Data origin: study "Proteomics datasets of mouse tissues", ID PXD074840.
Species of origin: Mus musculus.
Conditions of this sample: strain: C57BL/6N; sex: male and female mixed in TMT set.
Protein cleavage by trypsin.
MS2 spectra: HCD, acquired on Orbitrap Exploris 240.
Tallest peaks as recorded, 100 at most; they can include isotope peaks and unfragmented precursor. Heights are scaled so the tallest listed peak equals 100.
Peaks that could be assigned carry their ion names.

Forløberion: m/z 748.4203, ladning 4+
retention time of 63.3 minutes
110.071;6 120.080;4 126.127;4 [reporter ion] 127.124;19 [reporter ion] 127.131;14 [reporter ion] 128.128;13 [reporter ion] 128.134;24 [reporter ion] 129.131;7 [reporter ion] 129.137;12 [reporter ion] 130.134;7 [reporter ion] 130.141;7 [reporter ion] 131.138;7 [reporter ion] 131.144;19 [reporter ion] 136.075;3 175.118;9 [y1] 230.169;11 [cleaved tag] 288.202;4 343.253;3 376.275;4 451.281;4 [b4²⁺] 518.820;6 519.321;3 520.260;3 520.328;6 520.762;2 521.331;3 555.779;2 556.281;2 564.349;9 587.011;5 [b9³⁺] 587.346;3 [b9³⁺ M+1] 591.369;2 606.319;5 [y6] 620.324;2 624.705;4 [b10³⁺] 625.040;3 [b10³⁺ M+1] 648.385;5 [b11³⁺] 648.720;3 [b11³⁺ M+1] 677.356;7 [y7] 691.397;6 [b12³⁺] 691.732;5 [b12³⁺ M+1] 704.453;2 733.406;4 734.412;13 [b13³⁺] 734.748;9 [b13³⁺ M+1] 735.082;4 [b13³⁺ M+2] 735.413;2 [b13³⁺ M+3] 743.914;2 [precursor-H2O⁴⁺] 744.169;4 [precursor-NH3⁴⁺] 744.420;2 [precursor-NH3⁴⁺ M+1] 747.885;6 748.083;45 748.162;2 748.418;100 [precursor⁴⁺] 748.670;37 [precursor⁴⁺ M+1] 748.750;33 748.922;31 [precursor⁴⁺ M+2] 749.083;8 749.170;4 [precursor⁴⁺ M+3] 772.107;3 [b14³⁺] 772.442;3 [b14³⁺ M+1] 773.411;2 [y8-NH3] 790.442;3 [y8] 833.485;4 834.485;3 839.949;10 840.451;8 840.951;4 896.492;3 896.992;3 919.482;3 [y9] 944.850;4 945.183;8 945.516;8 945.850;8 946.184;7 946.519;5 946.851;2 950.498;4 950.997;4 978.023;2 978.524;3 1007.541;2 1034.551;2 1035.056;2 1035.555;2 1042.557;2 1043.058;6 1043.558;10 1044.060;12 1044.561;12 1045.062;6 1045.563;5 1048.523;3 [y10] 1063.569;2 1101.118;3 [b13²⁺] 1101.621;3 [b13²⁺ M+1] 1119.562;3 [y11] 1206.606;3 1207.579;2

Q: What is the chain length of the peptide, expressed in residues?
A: Residue count: 21.

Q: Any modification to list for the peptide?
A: Yes. Reportable: a TMT 6/10/11-plex tag on the N-terminus, a TMT 6/10/11-plex tag on K1 and a TMT 6/10/11-plex tag on K7.

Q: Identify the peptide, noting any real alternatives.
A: [TMT6plex]-K[TMT6plex]QADLEK[TMT6plex]EELAEELASSLSGR 99%